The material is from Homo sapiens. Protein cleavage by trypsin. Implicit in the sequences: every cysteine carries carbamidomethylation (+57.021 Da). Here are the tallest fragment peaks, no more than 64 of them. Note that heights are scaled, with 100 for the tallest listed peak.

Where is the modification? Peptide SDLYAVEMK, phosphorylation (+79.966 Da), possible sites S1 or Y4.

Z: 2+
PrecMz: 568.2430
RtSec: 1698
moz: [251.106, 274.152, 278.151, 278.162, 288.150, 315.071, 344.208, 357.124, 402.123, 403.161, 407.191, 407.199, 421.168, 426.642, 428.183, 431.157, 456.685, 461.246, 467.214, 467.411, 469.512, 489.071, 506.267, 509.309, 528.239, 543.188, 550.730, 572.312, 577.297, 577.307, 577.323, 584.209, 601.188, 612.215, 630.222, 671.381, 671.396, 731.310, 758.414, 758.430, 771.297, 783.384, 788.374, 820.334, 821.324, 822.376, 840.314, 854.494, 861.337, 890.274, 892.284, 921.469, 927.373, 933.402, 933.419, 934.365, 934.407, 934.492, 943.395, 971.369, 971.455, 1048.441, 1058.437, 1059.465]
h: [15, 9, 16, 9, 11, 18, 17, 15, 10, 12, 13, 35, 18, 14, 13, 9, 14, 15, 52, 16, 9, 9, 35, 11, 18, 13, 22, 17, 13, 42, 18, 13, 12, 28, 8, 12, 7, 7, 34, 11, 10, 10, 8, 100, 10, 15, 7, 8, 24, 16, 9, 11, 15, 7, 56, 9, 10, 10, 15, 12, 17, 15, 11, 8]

The evidence from y7++ at 467.214, y6+ at 820.334 and y7+ at 933.419 fits Y4 and not S1. The location is Y4: SDLY(ph)AVEMK.

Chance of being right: 0.99
Peaks accounted for:
y2+	278.151
a3+	288.150
y3+	407.199
y7++	467.214
y4+	506.267
internal DLY(ph)A	543.188
y5+	577.297
b5-H2O+	612.215
b5+	630.222
y6+	820.334
b7-H2O+	840.314
y7+	933.419
b8-H2O+	971.369
y8+	1048.441